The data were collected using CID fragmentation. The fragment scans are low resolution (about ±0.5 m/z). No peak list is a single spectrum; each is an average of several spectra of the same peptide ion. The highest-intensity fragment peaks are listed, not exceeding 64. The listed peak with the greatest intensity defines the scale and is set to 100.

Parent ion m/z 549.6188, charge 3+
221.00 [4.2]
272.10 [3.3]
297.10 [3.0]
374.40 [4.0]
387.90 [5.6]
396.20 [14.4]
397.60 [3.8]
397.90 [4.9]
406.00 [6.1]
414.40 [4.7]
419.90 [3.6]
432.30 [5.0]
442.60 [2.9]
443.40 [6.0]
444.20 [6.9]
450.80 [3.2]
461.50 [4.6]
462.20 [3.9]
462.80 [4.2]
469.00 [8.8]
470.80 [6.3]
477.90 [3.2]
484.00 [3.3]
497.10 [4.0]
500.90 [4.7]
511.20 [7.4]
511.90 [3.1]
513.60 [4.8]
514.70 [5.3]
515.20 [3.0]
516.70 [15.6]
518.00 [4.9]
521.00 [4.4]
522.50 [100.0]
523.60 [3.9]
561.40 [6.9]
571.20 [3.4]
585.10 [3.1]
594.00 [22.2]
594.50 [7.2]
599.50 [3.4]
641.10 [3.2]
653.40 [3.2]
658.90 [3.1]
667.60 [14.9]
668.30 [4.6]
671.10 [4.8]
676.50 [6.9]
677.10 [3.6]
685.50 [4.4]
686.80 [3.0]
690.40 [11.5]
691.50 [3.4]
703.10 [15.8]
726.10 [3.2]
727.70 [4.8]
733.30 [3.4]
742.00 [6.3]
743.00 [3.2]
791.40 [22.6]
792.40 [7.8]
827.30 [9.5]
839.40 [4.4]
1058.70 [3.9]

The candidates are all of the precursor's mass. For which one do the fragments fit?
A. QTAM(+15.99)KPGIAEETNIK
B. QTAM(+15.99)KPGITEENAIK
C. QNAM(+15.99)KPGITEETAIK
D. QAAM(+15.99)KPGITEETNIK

C, which is QNAM(+15.99)KPGITEETAIK. Matched b and y fragment ions: 3 for A, 2 for B, 13 for C and 3 for D.

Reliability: 0.99
Peak annotations: 396.20 (y_7++); 432.30 (y_4+); 469.00 (y_13+++); 594.00 (y_11++); 667.60 (y_12++); 668.30 (b_6-H2O+); 690.40 (y_6+); 691.50 (y_6+ M+1); 703.10 (y_13++); 791.40 (y_7+); 792.40 (y_7+ M+1); 1058.70 (y_10+)